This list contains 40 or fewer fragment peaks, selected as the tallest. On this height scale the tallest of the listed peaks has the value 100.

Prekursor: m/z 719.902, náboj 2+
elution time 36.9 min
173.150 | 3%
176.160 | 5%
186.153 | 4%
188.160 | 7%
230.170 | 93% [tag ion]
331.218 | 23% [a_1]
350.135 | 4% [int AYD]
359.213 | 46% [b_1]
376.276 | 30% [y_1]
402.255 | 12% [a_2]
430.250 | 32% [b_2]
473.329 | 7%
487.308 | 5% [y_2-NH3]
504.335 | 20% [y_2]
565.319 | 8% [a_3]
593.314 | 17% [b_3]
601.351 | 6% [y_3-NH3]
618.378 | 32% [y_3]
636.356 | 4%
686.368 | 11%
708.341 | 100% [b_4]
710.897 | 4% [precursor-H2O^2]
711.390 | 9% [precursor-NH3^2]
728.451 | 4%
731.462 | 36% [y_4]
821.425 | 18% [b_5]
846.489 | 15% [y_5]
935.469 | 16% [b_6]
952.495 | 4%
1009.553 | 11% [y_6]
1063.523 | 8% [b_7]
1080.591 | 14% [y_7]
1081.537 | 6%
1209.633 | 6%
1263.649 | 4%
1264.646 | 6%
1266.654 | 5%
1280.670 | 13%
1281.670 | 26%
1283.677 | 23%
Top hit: [+229.1629]-EAYDINQK[+229.1629]
Chance of being right: 0.99
Formula: C58[13C]8H105N13[15N]2O20
Backbone bonds with an ion: 7 of 7
From protein: Dynein heavy chain, cytoplasmic (Dhc64C, P37276)
Residues: 3762-3769
Organism: Drosophila melanogaster
Measured neutral mass: 1437.789 Da

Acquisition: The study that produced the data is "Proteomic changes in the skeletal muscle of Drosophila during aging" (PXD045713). Sample organism: Drosophila melanogaster. Experimental condition: run type: fraction series; strain: w1118; material: thorax (skeletal muscle), male; mixed conditions: age 1 week and 8 weeks; fraction: 7. Digestion protease: trypsin. MS2 spectra: HCD, acquired on Orbitrap Fusion.